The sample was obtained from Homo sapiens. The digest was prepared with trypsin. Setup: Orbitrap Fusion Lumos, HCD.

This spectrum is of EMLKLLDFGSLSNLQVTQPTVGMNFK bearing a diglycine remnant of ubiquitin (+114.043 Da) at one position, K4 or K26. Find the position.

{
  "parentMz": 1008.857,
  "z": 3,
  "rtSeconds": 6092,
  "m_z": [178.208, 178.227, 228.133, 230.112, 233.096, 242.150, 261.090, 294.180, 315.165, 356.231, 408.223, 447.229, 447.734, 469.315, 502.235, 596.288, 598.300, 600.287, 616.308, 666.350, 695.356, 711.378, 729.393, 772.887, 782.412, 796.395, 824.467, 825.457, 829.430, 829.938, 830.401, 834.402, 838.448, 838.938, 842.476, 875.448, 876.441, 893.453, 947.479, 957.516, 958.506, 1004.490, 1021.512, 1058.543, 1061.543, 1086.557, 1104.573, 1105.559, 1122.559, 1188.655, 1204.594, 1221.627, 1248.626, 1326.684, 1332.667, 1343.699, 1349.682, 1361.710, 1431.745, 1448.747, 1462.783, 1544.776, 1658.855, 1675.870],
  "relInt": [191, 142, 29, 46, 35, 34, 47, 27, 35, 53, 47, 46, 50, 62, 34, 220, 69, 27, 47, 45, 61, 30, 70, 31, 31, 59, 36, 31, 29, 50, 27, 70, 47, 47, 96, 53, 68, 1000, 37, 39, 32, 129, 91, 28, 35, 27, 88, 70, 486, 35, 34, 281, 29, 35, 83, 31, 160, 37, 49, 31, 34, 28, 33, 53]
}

The modification must be on K4, not on K26, to fit y8 at 893.453, y10 at 1122.559 and y11 at 1221.627. The modified site is K4, giving EMLK(+114.04)LLDFGSLSNLQVTQPTVGMNFK.

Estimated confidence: 0.99
Fragment matches: 294.180 = y2 | 408.223 = y3 | 596.288 = y5 | 695.356 = y6 | 796.395 = y7 | 893.453 = y8 | 447.229 = y8^2 | 1021.512 = y9 | 1122.559 = y10 | 1221.627 = y11 | 1349.682 = y12 | 1462.783 = y13 | 261.090 = b2 | 616.308 = b4 | 729.393 = b5 | 842.476 = b6 | 957.516 = b7 | 1104.573 = b8 | 1248.626 = b10 | 1361.710 = b11 | 1448.747 = b12 | 1675.870 = b14 | 838.448 = b14^2 | 875.448 = y8-H2O | 876.441 = y8-NH3 | 1004.490 = y9-NH3 | 1204.594 = y11-NH3 | 1332.667 = y12-NH3 | 666.350 = y12-H2O^2 | 598.300 = b4-H2O | 711.378 = b5-H2O | 824.467 = b6-H2O | 825.457 = b6-NH3 | 1086.557 = b8-H2O | 1343.699 = b11-H2O | 1544.776 = b13-H2O | 772.887 = b13-H2O^2 | 1658.855 = b14-NH3 | 829.430 = b14-H2O^2 | 829.938 = b14-NH3^2 | 233.096 = a2 | 228.133 = int NL | 230.112 = int TQ | 242.150 = int LQ | 315.165 = int LSN | 356.231 = int LK(+114.04) | 469.315 = int LK(+114.04)L | 447.734 = y8^2 iso1